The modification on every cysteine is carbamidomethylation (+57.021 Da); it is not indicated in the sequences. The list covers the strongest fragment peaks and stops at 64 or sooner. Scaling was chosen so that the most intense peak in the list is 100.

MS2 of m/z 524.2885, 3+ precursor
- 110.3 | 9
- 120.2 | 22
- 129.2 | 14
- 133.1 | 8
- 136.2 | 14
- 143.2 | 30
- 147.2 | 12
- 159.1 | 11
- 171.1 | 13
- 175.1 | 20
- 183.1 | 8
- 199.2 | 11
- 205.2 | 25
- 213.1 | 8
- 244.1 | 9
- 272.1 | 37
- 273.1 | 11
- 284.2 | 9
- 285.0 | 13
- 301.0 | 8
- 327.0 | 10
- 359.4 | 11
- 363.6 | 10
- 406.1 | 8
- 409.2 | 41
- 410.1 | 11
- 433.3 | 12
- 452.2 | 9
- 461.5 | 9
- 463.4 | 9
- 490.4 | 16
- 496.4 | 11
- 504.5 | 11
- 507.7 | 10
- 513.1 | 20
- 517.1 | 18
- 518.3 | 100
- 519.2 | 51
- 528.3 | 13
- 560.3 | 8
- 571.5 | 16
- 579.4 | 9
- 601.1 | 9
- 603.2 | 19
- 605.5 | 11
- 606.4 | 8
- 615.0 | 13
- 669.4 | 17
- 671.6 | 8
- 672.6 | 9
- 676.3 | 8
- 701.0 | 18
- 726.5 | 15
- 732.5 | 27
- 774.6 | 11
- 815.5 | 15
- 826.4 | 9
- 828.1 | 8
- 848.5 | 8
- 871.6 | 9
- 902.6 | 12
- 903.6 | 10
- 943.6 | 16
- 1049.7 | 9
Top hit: [Gln->pyro-Glu]-QALHAVELGFLHPR
Estimated probability: 99%
Next best: none
Modifications: cyclisation to pyroglutamate on the N-terminus
Formula: C73H111N21O18
Precursor mass error: +1.3 ppm
Explained intensity: 38%
Cleavages seen: 9 of 13
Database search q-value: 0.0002
Neutral mass: 1569.844 Da
Peak annotations:
120.2 → immonium F
175.1 → y_1
183.1 → b_2
205.2 → y_3++
272.1 → y_2
409.2 → y_3
410.1 → y_3 M+1
433.3 → b_4
518.3 → p-H2O+++
603.2 → b_6
669.4 → y_5
726.5 → y_6
732.5 → b_7
902.6 → b_9

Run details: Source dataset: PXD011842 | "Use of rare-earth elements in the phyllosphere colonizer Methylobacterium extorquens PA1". Biological source: Methylorubrum extorquens PA1. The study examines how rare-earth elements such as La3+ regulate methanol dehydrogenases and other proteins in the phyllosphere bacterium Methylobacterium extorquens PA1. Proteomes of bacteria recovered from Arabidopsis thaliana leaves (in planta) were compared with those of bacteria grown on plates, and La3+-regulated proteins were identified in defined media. Recorded for this sample: strain: PA1; material: bacterial cells; setting: in planta (Arabidopsis thaliana phyllosphere). For digestion, trypsin was used. Instrument = Orbitrap Fusion; fragmentation = HCD. The fragment scans are low resolution (about ±0.5 m/z).